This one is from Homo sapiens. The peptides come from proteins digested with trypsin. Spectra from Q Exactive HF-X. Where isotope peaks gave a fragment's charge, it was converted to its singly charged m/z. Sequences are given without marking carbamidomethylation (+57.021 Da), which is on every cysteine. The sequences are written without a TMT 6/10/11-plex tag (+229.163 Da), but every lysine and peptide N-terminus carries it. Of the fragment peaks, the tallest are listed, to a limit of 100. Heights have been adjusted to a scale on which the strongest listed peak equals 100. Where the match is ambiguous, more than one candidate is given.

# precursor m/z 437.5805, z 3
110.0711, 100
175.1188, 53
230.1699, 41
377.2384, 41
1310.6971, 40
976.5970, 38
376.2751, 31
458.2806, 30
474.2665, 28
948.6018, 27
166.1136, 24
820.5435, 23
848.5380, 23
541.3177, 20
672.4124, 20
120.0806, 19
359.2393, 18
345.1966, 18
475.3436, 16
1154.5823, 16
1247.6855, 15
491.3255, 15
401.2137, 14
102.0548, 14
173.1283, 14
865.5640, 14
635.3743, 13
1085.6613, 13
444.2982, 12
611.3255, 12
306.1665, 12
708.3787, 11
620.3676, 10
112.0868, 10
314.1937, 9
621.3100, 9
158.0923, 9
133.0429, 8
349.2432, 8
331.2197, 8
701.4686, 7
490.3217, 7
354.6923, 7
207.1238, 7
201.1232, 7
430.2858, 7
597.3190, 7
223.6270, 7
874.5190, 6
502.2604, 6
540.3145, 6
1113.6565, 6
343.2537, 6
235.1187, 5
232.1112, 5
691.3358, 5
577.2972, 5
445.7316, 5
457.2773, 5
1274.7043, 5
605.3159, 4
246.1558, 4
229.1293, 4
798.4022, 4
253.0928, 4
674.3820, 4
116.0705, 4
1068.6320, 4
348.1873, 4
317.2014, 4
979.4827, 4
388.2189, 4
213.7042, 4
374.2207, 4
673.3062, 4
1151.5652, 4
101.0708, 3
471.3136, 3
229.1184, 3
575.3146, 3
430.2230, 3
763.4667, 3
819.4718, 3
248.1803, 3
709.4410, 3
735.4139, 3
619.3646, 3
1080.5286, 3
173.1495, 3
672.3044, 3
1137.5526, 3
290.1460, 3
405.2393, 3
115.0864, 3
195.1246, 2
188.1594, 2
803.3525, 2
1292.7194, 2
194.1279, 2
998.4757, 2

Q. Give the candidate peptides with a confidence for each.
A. LTIDHTPER
Certainty: very high

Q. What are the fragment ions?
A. 175.1188 y1; 401.2137 y3; 502.2604 y4; 343.2537 b1; 444.2982 b2; 672.4124 b4; 405.2393 b5^2; 158.0923 y1-17; 621.3100 y5-18; 102.0548 imm. E; 110.0711 imm. H; 112.0868 imm. R-17; 230.1699 cleaved tag

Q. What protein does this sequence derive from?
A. Protein phosphatase Mn(2+)-dependent 1K (PPM1K, Q8N3J5), residues 222 to 230.

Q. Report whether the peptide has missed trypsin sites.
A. The peptide contains none.

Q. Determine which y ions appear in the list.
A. y1, y3 and y4.

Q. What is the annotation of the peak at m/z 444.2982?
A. At m/z 444.2982 the ion is b2, which denotes the first 2 residues (LT), charge 1+.